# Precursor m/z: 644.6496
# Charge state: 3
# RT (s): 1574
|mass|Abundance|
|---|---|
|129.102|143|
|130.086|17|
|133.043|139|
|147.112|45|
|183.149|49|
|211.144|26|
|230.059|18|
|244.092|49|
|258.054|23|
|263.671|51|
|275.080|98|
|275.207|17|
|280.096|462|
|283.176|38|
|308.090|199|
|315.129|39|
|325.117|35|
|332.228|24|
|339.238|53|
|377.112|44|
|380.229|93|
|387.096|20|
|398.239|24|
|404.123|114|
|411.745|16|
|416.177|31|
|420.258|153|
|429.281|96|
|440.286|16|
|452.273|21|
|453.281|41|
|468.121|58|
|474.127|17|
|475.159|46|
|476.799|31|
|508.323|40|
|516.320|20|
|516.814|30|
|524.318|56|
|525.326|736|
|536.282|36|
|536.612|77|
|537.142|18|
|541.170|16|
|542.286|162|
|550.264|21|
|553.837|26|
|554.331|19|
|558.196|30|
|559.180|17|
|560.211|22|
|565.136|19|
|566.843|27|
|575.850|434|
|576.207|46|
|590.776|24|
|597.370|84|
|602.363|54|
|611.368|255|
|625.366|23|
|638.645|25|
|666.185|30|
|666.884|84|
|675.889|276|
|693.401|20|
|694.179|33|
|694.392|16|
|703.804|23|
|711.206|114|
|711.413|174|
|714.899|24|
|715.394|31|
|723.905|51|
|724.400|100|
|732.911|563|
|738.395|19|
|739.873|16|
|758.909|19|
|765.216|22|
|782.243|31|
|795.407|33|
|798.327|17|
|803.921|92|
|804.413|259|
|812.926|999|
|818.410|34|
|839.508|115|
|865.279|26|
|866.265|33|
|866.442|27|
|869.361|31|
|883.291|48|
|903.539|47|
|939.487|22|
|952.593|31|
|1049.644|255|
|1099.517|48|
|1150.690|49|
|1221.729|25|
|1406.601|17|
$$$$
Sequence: C(+47.98)GVC(+57.02)NEATPIKNAPPGKK [high, 85%] or other [very low, 15%]
Molecular formula: C79H134N24O28S2; Mass error: +1.5 ppm; Share of listed intensity explained: 88%; Backbone bonds with an ion: 15 of 17; Protein: Type 1 phosphatidylinositol 4,5-bisphosphate 4-phosphatase (PIP4P1, Q86T03); Organism: Homo sapiens; Precursor neutral mass: 1930.927 Da; Residues whose order the peaks leave open: C1-V3
Annotated peaks:
m/z 147.112: y1+
m/z 275.207: y2+
m/z 332.228: y3+
m/z 429.281: y4+
m/z 263.671: y5++
m/z 597.370: y6+
m/z 711.413: y7+
m/z 839.508: y8+
m/z 420.258: y8++
m/z 952.593: y9+
m/z 476.799: y9++
m/z 1049.644: y10+
m/z 525.326: y10++
m/z 1150.690: y11+
m/z 575.850: y11++
m/z 1221.729: y12+
m/z 611.368: y12++
m/z 675.889: y13++
m/z 732.911: y14++
m/z 812.926: y15++
m/z 542.286: y15+++
m/z 308.090: b3+
m/z 468.121: b4+
m/z 711.206: b6+
m/z 782.243: b7+
m/z 883.291: b8+
m/z 1406.601: b13+
m/z 703.804: b13++
m/z 129.102: y1-H2O+
m/z 130.086: y1-NH3+
m/z 694.392: y7-NH3+
m/z 411.745: y8-NH3++
m/z 516.814: y10-NH3++
m/z 566.843: y11-H2O++
m/z 602.363: y12-H2O++
m/z 666.884: y13-H2O++
m/z 723.905: y14-H2O++
m/z 724.400: y14-NH3++
m/z 803.921: y15-H2O++
m/z 804.413: y15-NH3++
m/z 565.136: b5-NH3+
m/z 694.179: b6-NH3+
m/z 765.216: b7-NH3+
m/z 865.279: b8-H2O+
m/z 866.265: b8-NH3+
m/z 280.096: a3+
m/z 638.645: parent-H2O+++
m/z 183.149: internal PI-CO
m/z 211.144: internal PI
m/z 244.092: internal NE
m/z 275.080: internal C(+57.02)N
m/z 283.176: internal PGK
m/z 315.129: internal NEA
m/z 339.238: internal PIK
m/z 380.229: internal PPGK
m/z 404.123: internal C(+57.02)NE
m/z 416.177: internal NEAT
m/z 440.286: internal TPIK
m/z 453.281: internal PIKN
m/z 475.159: internal C(+57.02)NEA
m/z 524.318: internal PIKNA
m/z 133.043: imm(C(cam))

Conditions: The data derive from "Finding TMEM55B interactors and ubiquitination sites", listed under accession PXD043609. Sample source (organism): Homo sapiens. Conditions of this sample: strain: U2OS; material: cells; genotype: overexpression of TMEM55B-GFP; extract: GFP immunoprecipitation, gel bands. Digestion enzyme: trypsin. The fragmentation method was HCD, and the measurements were made on Orbitrap Fusion Lumos.